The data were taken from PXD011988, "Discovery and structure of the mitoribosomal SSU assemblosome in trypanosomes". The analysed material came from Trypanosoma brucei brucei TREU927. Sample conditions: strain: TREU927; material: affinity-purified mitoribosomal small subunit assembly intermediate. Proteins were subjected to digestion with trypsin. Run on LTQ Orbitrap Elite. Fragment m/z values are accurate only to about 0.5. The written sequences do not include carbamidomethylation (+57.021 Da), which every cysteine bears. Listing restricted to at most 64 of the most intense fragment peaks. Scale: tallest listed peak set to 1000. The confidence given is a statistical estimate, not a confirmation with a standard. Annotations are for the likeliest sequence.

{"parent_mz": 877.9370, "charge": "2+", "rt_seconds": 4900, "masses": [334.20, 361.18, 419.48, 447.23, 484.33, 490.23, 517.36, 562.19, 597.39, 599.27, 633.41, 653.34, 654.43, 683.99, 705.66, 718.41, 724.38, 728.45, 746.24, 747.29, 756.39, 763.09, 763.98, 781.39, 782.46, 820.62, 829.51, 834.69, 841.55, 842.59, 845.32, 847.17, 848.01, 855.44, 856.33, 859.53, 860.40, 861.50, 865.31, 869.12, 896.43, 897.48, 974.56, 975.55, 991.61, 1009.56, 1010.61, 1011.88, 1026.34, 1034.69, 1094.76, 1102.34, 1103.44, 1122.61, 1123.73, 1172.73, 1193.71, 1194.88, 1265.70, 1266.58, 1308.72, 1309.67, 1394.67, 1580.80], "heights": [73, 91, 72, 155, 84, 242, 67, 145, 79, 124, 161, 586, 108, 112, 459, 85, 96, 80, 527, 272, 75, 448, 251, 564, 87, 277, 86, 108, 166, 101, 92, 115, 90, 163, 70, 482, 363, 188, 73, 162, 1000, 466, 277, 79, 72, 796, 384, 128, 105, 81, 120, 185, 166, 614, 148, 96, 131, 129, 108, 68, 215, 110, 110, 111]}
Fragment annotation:
896.43,y8
1009.56,y9
1122.61,y10
653.34,y5
781.39,y7
746.24,b7
859.53,b8
897.48,y8 13C
1010.61,y9 13C
974.56,b9
747.29,b7 13C
490.23,y4
1308.72,y12
841.55,b8-H2O
869.12,prec-H2O++
633.41,b6
447.23,b4
1123.73,y10 13C
562.19,b5
1193.71,y11
1580.80,b15
1309.67,y12 13C
1394.67,b13
654.43,y5 13C
1265.70,b12
842.59,b8-H2O 13C
724.38,y6
361.18,y3
782.46,y7 13C
718.41,a7
728.45,b7-H2O
597.39,y11++
975.55,b9 13C
419.48,a4
991.61,y9-H2O
1266.58,b12 13C
Proposed peptide: FDLADALIDGAYESVR
Match probability: 99%
Modified residues: none
Elemental formula: C78H119N19O27
Monoisotopic mass: 1753.8523 Da
Bond coverage: 11 of 15
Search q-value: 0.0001
Precursor neutral mass: 1753.859 Da
Stretches of unproven order: F1-A4, S14-V15